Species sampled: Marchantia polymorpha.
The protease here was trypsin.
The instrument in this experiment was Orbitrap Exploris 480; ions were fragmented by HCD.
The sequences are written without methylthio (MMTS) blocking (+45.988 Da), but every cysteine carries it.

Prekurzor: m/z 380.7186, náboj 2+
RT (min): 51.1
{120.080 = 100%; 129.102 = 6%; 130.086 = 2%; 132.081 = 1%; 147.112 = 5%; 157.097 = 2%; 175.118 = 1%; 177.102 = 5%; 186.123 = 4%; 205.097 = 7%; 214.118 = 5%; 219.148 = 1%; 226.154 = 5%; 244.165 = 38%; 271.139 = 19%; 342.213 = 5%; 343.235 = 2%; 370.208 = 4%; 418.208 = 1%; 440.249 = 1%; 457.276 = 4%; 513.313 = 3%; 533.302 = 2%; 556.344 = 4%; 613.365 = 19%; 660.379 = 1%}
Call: FGVNVPK (prob. 90%)
Formula: C36H57N9O9 | Share of listed intensity explained: 94% | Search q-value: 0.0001 | Order taken from the database: none
Annotated peaks: 120.080 = F immonium; 244.165 = y2; 271.139 = GVN internal; 613.365 = y6; 205.097 = b2; 129.102 = y1-H2O; 147.112 = y1; 177.102 = a2; 226.154 = y2-H2O; 214.118 = VN internal; 556.344 = y5; 457.276 = y4; 186.123 = VN-CO internal; 370.208 = GVNV internal; 157.097 = GV internal; 343.235 = y3; 130.086 = y1-NH3; 418.208 = b4; 440.249 = y4-NH3